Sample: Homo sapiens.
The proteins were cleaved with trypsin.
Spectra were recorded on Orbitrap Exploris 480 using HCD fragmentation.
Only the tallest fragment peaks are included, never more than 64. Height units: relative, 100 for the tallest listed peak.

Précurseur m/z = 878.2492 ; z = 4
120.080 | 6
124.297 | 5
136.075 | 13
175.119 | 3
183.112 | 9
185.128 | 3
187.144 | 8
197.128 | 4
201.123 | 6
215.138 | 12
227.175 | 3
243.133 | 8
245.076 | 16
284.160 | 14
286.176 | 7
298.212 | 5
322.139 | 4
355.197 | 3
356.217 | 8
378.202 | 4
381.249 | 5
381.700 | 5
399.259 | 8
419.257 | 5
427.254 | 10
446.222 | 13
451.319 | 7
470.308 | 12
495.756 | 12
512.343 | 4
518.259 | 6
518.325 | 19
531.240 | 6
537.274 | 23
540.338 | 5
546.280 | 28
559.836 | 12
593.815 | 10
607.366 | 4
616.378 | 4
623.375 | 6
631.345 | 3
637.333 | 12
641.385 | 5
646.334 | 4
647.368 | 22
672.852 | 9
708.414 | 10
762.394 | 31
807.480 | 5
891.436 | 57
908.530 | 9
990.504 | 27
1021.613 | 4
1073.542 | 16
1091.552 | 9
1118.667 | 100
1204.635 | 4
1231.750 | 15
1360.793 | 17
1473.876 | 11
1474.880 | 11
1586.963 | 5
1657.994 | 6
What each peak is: Y immonium (136.075), y1 (175.119), int VT-H2O (183.112), int IA (185.128), int TL-CO (187.144), int PV (197.128), int VT (201.123), int TL (215.138), int LL (227.175), int LE (243.133), int ED (245.076), int TIA (286.176), int IAL (298.212), int SAY (322.139), int LLE (356.217), int YIT (378.202), int ITIA (399.259), b2 (419.257), int ALLE (427.254), y4 (470.308), b3 (518.325), y10(2+) (559.836), y5 (607.366), y11(2+) (616.378), b4 (647.368), y6 (708.414), b5 (762.394), y7 (807.480), b6 (891.436), y8 (908.530), b7 (990.504), y9 (1021.613), b8-H2O (1073.542), b8 (1091.552), y10 (1118.667), b9 (1204.635), y11 (1231.750), y12 (1360.793), y13 (1473.876), y13+i (1474.880), y14 (1586.963), y15 (1657.994)
Peptide call: (tmtpro)-GGVEDEVTLSAYITIALLEIPLTVTHPVVR
Estimated probability: 0.99
Modified residues: a TMTpro tag on the N-terminus; Monoisotopic mass: 3508.9717 Da; Mass error: -1.1 ppm; Share of listed intensity explained: 74%; Cleavages seen: 21 of 29; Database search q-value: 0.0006; Protein match: Alpha-2-macroglobulin (A2M, P01023); Neutral mass: 3508.968 Da